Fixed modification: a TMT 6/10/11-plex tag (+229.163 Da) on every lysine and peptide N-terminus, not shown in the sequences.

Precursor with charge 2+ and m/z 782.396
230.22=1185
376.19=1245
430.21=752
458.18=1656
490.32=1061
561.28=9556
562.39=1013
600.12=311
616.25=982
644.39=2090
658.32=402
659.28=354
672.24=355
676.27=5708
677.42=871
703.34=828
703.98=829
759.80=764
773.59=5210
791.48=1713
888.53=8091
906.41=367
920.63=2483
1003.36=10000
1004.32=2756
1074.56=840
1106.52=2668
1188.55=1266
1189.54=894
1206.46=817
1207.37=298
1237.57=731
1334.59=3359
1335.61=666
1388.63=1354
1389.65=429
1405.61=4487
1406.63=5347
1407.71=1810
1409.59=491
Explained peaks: 376.19 (y_1+ +K), 490.32 (y_2+ +N), 561.28 (y_3+ +A), 676.27 (y_4+ +D), 791.48 (y_5+ +D), 920.63 (y_6+ +E), 1106.52 (y_7+ +W), 1237.57 (y_8+ +M), 458.18 (b_2+ +PM), 644.39 (b_3+ +W), 888.53 (b_5+ +ED), 1003.36 (b_6+ +D), 1074.56 (b_7+ +A), 1188.55 (b_8+ +N), 658.32 (y_4-H2O+), 430.21 (a_2+), 616.25 (a_3+), 773.59 (p-H2O++), 562.39 (y_3+ 13C), 677.42 (y_4+ 13C), 1004.32 (b_6+ 13C), 1189.54 (b_8+ 13C)
ID: PMWEDDANK (99%)
Modified residues: only the fixed ones | Elemental formula: C63[13C]8H108N14[15N]2O21S | Calculated mass: 1562.7805 Da | Share of listed intensity explained: 72% | Bond coverage: 8 of 8 | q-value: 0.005 | Taxon: Homo sapiens | Stretches of unproven order: none

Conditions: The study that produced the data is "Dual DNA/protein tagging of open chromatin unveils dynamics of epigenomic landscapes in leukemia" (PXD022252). The origin of the sample is Homo sapiens. Recorded for this sample: material: nuclear lysate; extract: streptavidin enrichment of biotin-tagged chromatin proteins. Protease used: trypsin. Spectra were acquired by CID fragmentation; the instrument was LTQ Orbitrap. Fragment tolerance: 0.5 m/z.